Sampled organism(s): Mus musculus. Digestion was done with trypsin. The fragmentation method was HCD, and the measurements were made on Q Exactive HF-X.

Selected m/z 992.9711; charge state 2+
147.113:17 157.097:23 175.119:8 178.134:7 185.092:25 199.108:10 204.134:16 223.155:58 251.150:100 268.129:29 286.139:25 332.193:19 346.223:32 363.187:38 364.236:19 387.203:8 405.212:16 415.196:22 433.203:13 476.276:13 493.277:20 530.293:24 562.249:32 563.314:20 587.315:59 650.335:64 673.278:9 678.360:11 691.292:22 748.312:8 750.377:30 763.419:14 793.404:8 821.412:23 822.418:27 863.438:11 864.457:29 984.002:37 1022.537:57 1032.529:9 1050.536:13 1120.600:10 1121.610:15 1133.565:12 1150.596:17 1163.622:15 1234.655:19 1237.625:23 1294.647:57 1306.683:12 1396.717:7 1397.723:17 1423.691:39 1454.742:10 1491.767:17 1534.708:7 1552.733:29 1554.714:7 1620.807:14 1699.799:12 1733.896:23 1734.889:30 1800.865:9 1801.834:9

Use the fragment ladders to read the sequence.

The precursor m/z of 992.9711 at charge 2+ translates to a neutral mass of 1983.928 Da.

y ions in order from the C-terminus, measured from water plus a proton (19.018):
y1 147.113: +128.095 = K
y3 363.187: +216.074 = a gap, perhaps C + L/I, or D + T, or E + S
y4 476.276: +113.089 = L/I
y6 650.335: +174.059 = a gap, perhaps A + C, or S + S
y7 763.419: +113.084 = L/I
y(n) 1022.537: +259.118 = a gap, perhaps C + R, or K + M, or M + Q
y(n) 1150.596: +128.059 = Q
y(n) 1237.625: +87.029 = S
y(n) 1294.647: +57.022 = G
y(n) 1423.691: +129.044 = E
y(n) 1552.733: +129.042 = E
y(n) 1699.799: +147.066 = F
From: last y ion; to: whole peptide (MH+); difference: 285.14 = a gap, perhaps E + R, or V + W

b series, reading in from the N-terminus, initial value a proton (1.007):
b2 185.092: +184.085 = a gap, perhaps P + S
b3 286.139: +101.047 = T
b4 433.203: +147.064 = F
b5 562.249: +129.046 = E
b6 691.292: +129.043 = E
b7 748.312: +57.020 = G

Result: (184.085 Da)TFEEGSQ(259.118 Da)L(174.059 Da)L(216.074 Da)K, incomplete where a mass is shown. I and L are not distinguished.

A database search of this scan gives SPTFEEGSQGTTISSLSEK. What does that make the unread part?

- SP: calculated 184.085, observed 184.085
- GTT: calculated 259.117, observed 259.118
- SS: calculated 174.064, observed 174.059
- SE: calculated 216.075, observed 216.074
Calculated mass 1983.927 Da; observed 1983.928 Da.

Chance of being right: 0.99
Assignments: 147.113: y1; 157.097: a2; 185.092: b2; 199.108: internal PT; 268.129: b3-H2O; 286.139: b3; 363.187: y3; 405.212: a4; 415.196: b4-H2O; 433.203: b4; 476.276: y4; 562.249: b5; 650.335: y6; 673.278: b6-H2O; 691.292: b6; 748.312: b7; 763.419: y7; 1022.537: y10; 1133.565: y11-NH3; 1150.596: y11; 1237.625: y12; 1294.647: y13; 1423.691: y14; 1534.708: y15-H2O; 1552.733: y15; 1699.799: y16
Apparently also in the isolation window: HLLEGQNASVLAYGPTGAGK [z=2] - 204.134: y2; 251.150: b2; 332.193: y4; 364.236: b3; 493.277: b4; 530.293: y6; 587.315: y7; 678.360: b6; 750.377: y8; 821.412: y9; 863.438: b8; 1120.600: y12; 1396.717: b13